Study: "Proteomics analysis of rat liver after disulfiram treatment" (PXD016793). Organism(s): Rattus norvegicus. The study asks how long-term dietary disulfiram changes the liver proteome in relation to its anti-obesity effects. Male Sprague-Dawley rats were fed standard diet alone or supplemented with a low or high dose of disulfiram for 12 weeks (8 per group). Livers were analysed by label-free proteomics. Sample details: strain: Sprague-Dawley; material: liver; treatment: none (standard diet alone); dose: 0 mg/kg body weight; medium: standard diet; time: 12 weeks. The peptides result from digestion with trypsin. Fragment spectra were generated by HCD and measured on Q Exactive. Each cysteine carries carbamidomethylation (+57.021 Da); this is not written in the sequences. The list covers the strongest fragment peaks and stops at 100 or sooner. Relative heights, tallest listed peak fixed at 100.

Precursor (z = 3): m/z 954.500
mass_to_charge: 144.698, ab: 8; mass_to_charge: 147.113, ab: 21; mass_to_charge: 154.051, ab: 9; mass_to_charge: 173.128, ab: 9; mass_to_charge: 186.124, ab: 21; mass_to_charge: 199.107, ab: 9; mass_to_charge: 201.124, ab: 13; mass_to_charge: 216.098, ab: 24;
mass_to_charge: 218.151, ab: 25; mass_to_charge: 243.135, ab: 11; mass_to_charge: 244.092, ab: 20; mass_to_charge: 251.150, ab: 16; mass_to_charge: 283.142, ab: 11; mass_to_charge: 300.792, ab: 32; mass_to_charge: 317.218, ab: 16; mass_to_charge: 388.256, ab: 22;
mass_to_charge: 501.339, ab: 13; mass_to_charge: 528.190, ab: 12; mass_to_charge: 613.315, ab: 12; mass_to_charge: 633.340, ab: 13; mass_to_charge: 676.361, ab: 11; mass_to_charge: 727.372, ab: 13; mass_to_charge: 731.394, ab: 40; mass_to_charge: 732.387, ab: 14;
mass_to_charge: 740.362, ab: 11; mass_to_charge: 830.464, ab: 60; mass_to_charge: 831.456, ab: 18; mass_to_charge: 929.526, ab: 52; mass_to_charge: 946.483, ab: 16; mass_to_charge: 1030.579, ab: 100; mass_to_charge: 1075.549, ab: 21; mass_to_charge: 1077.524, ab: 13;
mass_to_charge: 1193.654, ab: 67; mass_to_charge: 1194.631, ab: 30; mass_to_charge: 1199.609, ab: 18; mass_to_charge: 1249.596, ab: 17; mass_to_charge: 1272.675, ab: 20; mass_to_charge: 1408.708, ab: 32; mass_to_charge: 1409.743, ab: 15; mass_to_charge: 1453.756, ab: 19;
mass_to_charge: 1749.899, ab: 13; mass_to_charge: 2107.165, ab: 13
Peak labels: 147.113 -> y1, 218.151 -> y2, 317.218 -> y3, 388.256 -> y4, 501.339 -> y5, 731.394 -> y7, 830.464 -> y8, 929.526 -> y9, 1030.579 -> y10, 1193.654 -> y11, 186.124 -> b2, 1453.756 -> b13, 727.372 -> b13(2+), 201.124 -> y2-17, 216.098 -> internal SQ, 251.150 -> internal IH
ID: GKPIHHFISTSTFSQYTVVDDIAVAK [fairly high, 90%]
Mods: none | Matched intensity: 56% | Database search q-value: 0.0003